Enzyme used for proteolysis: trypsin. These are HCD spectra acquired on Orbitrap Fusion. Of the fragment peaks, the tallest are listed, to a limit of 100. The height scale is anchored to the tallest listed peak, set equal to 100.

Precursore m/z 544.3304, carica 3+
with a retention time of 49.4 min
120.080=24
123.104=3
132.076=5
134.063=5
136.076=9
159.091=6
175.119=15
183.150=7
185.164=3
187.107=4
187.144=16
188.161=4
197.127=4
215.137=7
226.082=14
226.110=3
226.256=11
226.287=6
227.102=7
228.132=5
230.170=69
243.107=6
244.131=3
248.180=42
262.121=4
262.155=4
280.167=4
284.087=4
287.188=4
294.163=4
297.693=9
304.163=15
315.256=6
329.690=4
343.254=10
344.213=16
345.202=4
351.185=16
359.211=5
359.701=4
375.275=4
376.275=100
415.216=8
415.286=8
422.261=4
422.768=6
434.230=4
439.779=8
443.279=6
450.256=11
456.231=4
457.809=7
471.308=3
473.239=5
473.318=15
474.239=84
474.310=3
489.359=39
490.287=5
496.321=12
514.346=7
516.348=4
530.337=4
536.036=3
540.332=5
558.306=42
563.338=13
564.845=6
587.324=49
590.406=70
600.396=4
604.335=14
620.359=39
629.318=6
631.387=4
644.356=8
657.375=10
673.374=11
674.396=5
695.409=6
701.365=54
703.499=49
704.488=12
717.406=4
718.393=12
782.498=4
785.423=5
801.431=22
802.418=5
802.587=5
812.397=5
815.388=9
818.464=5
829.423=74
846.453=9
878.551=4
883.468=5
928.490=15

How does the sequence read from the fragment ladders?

For precursor m/z 544.3304 and charge 3+: neutral mass 1629.969 Da.

The y ions, taken from the C-terminus, build up from water plus a proton (19.018):
y1 376.275: +357.257 = K(+229.16)
y2 489.359: +113.084 = L/I
y3 590.406: +101.047 = T
Subtract the last y ion from the whole peptide (MH+): 1040.57 = an unresolved gap

b-ion ladder, read starting at the N-terminus, from a single proton (1.007):
b1 359.211: +358.204 = E with the terminal +229.16
b2 474.239: +115.028 = D
b3 587.324: +113.085 = L/I
b4 701.365: +114.041 = N
b5 829.423: +128.058 = Q
b6 928.490: +99.067 = V

Joining the ladders at b 928.490 and y 590.406: 113.09 = L/I

Answer: the peptide is [TMT6plex]-EDLNQVITIK[TMT6plex], with calculated mass 1629.971 Da. These steps cannot tell L from I.

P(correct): 99%
Ion assignments:
internal-IT-CO: 187.144
internal-IT-H2O: 197.127
internal-IT: 215.137
internal-LN: 228.132
intact tag: 230.170
internal-NQ: 243.107
b1: 359.211
y1: 376.275
b2-H2O: 456.231
b2: 474.239
y2: 489.359
b3: 587.324
y3: 590.406
a4: 673.374
b4: 701.365
a5: 801.431
b5-NH3: 812.397
b5: 829.423
b6: 928.490